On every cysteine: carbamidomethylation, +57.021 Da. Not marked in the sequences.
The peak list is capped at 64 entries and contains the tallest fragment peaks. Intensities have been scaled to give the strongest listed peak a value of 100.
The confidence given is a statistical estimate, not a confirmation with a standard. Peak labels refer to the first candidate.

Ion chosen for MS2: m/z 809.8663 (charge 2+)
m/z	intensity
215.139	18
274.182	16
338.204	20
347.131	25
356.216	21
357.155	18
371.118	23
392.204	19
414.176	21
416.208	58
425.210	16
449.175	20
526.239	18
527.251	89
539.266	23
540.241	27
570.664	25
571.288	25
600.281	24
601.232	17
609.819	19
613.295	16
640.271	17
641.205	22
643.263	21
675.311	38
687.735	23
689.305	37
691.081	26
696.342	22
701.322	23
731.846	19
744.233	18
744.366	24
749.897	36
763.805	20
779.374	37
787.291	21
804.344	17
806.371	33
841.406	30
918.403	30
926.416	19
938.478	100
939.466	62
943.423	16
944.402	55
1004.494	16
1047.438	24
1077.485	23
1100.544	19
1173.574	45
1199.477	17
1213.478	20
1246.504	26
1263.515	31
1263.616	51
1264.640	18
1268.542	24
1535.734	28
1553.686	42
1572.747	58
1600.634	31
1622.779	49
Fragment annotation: 416.21 is y4; 675.31 is y6 +MQ; 804.34 is y7 +E; 918.40 is y8 +N; 1047.44 is y9 +E; 1263.52 is y11 +SE; 356.22 is b3 +EIL; 701.32 is b6 +SEE; 944.40 is b8 +NE; 527.25 is y5-NH3; 1246.50 is y11-NH3; 338.20 is b3-H2O; 926.42 is b8-H2O; 215.14 is a2; 357.16 is internal MQP
Peptide matches:
  EILSEENEMQPN[+0.9840]GK	0.25
Measured neutral mass: 1617.718 Da

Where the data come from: Derived from Mus musculus. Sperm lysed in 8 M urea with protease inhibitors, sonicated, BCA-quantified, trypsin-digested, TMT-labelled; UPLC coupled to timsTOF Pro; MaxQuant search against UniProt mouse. Experimental condition: material: sperm from caudal epididymis; time: 8 weeks old; multiplexed genotypes: Tmem232 knockout and wild type. The peptides come from proteins digested with trypsin. Measured on timsTOF Pro. Charge deconvolution was applied to those fragments whose charge was readable.